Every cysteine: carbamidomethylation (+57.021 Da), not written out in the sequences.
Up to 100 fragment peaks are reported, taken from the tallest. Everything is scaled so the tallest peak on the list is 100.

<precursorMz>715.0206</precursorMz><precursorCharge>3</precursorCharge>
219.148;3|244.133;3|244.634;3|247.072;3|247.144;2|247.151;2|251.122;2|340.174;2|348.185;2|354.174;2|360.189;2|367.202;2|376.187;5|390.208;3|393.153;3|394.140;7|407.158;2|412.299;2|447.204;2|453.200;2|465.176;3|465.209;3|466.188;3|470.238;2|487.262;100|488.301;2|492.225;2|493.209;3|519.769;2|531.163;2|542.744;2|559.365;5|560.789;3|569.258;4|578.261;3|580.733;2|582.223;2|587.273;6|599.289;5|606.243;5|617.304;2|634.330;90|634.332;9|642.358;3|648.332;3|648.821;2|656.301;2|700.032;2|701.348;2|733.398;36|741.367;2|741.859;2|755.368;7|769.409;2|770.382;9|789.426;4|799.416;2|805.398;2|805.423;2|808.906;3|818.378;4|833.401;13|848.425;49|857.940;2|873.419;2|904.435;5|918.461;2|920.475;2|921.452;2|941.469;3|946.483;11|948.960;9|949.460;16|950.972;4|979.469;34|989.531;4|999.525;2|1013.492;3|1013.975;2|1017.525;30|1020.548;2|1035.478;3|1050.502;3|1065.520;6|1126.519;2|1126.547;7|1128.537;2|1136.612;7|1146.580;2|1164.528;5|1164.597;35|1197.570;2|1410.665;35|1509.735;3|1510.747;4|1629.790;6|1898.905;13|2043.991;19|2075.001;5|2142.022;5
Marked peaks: 390.208: y3 | 487.262: y4 | 244.133: y4++ | 634.330: y5 | 733.398: y6 | 367.202: y6++ | 848.425: y7 | 979.469: y8 | 1126.547: y9 | 1197.570: y10 | 599.289: y10++ | 769.409: y13++ | 948.960: y16++ | 2043.991: y17 | 247.144: b2 | 376.187: b3 | 606.243: b5 | 833.401: b7 | 946.483: b8 | 1017.525: b9 | 1164.597: b10 | 648.332: b11++ | 1410.665: b12 | 1509.735: b13 | 755.368: b13++ | 941.469: b16++ | 470.238: y4-NH3 | 617.304: y5-NH3 | 1013.492: y17-H2O++ | 1013.975: y17-NH3++ | 999.525: b9-H2O | 1146.580: b10-H2O | 219.148: a2 | 348.185: a3 | 989.531: a9 | 394.140: internal FMD | 493.209: internal FMDV | 949.460: y16++ isotope | 1510.747: b13 isotope
Shortlist:
1. VFEDDKVLAFMDVFPQSR (confident)
Modifications: none
Chemical formula: C98H147N23O29S
Precursor mass error: -2.6 ppm
Bonds covered: 14 of 17
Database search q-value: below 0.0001
Protein match: Adenosine 5'-monophosphoramidase (CCNA_02555, A0A0H3CAT7)
Residues: 26-43
Species: Caulobacter vibrioides
Precursor neutral mass: 2142.040 Da
Stretches of unproven order: K6-V7, S17-R18

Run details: The sample under study is from Caulobacter vibrioides NA1000. Recorded for this sample: strain: NA1000; material: whole cells. Enzymatic digestion was performed using trypsin. Measurements were performed with timsTOF Pro as the instrument.